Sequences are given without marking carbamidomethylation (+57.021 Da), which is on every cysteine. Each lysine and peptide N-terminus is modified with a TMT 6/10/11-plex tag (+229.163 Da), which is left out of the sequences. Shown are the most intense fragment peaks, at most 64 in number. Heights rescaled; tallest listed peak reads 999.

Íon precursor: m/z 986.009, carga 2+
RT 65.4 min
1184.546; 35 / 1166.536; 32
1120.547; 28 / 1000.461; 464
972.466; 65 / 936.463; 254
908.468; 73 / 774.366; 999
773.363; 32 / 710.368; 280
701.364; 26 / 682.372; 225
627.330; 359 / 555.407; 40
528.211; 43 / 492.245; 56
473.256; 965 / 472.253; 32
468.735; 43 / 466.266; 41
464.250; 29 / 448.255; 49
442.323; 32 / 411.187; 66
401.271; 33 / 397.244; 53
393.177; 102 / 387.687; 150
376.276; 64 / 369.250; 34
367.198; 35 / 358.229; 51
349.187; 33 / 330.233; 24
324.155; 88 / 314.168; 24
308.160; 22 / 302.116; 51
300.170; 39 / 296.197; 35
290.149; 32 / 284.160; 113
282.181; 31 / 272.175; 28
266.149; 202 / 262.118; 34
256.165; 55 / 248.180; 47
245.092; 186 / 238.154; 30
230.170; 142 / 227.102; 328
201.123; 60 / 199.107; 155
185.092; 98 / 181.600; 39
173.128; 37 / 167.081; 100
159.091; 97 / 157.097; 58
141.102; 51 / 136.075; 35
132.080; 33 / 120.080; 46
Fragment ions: 262.12 [y(2) +WG], 358.23 [b(2) +GA], 473.26 [b(3) +D], 627.33 [b(5) +PG], 774.37 [b(6) +M[Oxidation]], 1000.46 [b(8) +PE], 1184.55 [b(10) +PS], 710.37 [b(6)-CH4SO], 936.46 [b(8)-CH4SO], 1120.55 [b(10)-CH4SO], 1166.54 [b(10)-H2O], 330.23 [a(2)], 972.47 [a(8)], 157.10 [internal PS-CO], 167.08 [internal PS-H2O], 173.13 [internal LS-CO], 185.09 [internal PS], 199.11 [internal PE-CO], 201.12 [internal LS], 227.10 [internal PE], 266.15 [internal PSV-H2O], 272.18 [internal LW-CO], 284.16 [internal PSV], 300.17 [internal LW], 302.12 [internal PGM[Oxidation]], 324.16 [internal PEP], 397.24 [internal PSVL], 411.19 [internal PEPS], 528.21 [internal PGM[Oxidation]PE], 159.09 [imm. W], 230.17 [intact tag]
Proposed sequence: GADPGM[Oxidation]PEPSVLSLLWG (probable, 90%)
Monoisotopic mass: 1970.0022 Da
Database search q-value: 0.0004
Source protein: Mitochondrial import receptor subunit TOM7 homolog (Tomm7, D3ZMR1)
Location: 39-55
Taxon: Rattus norvegicus
Measured neutral mass: 1970.003 Da
Residues whose order the peaks leave open: G1-A2, P4-G5, P7-E8, P9-S10, V11-L15, W16-G17

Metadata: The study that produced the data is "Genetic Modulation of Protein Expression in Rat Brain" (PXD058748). Origin (species): Rattus norvegicus. Experimental condition: material: whole brain. The peptides come from proteins digested with trypsin. The instrument was Orbitrap Fusion, and the fragmentation method was HCD.